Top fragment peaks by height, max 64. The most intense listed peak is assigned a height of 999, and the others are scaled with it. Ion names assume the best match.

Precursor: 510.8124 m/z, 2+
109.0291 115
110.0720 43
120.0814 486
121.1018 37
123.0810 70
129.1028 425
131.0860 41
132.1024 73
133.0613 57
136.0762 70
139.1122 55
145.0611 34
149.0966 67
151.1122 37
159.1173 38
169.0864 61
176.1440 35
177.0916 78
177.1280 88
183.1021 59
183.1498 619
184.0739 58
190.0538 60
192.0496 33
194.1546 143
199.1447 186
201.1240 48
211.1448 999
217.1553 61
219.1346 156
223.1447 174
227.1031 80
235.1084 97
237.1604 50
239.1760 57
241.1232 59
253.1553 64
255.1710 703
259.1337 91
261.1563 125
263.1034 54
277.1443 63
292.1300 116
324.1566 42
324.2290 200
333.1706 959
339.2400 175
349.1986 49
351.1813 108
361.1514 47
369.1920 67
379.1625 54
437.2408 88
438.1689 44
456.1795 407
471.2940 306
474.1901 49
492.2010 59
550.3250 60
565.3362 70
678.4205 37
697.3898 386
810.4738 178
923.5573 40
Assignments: {"211.1448": "b2", "183.1498": "a2", "697.3898": "y6", "471.2940": "y4", "324.2290": "b3", "810.4738": "y7", "339.2400": "PLK internal", "261.1563": "y2", "437.2408": "LPEP internal", "565.3362": "PEPLK internal", "550.3250": "b5", "133.0613": "y1", "349.1986": "y6(2+)", "324.1566": "PEP internal", "923.5573": "y8"}
Sequence: PLLPEPLKN
Estimated probability: 0.99
Modifications: none; Theoretical neutral mass: 1019.6015 Da; Cleavages seen: 6 of 8; Source protein: Microtubule-associated protein 6 (Map6, Q7TSJ2); Position in protein: 688-696; Precursor neutral mass: 1019.610 Da

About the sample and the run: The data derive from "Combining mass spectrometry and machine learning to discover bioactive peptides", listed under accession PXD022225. The origin of the sample is Mus musculus. Heat-stabilized tissue extracted with 0.5% acetic acid or 6 M urea, 10 kDa MWCO filtration, C8 StageTips, no reduction/alkylation; nano-LC C18 160 min gradient on Q Exactive/QE HF, top6 HCD DDA. Note that the peptides were measured with no protease digestion. Tandem mass spectra were obtained by HCD.